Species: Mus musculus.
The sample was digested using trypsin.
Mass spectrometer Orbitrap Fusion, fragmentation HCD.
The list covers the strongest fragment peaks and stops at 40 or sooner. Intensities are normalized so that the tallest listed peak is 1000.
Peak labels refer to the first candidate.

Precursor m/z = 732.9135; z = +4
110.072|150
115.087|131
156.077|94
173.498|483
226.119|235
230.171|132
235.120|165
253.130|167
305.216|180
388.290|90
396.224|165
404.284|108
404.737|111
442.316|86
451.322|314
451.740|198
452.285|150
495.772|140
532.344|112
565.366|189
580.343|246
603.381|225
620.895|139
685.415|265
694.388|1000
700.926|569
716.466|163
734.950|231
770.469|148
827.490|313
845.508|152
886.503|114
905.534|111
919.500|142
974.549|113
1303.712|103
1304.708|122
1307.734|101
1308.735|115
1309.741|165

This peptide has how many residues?
18 residues long.

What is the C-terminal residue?
K = lysine.

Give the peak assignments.
305.216 whole tag
442.316 y2++
451.322 y1
452.285 b1
580.343 b2
620.895 y5++
685.415 y6++
694.388 b3
734.950 y7++
770.469 y8++
827.490 y9++
905.534 y11++
919.500 b5

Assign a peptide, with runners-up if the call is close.
(tmtpro)-FQNPQAEGVNAVEDEIK(tmtpro)K(tmtpro) (confidence 99%)

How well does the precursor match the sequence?
We calculate m/z 732.9116, so the error is +2.5 ppm.

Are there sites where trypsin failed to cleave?
The sequence shows 1: after K17.